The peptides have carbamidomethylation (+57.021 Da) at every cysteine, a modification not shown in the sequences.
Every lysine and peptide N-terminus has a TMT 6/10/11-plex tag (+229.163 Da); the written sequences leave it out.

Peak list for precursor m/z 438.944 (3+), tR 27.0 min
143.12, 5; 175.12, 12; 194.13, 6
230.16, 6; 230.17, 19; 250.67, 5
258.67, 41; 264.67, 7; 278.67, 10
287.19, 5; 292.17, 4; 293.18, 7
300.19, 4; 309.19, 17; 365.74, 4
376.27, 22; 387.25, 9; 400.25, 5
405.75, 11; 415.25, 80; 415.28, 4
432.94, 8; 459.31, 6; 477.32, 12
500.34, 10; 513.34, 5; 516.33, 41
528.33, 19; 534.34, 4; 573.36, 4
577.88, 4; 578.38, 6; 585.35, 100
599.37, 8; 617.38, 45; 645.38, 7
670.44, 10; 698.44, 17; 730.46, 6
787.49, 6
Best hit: unknown
Measured neutral mass: 1313.810 Da

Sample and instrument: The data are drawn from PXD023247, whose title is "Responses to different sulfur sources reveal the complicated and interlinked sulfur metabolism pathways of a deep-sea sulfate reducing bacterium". Origin (species): Oceanidesulfovibrio marinus. Sample conditions: run type: fraction series; strain: CS1; material: cells. The peptides come from proteins digested with trypsin. Fragmentation was carried out by HCD, with Q Exactive Plus as the instrument.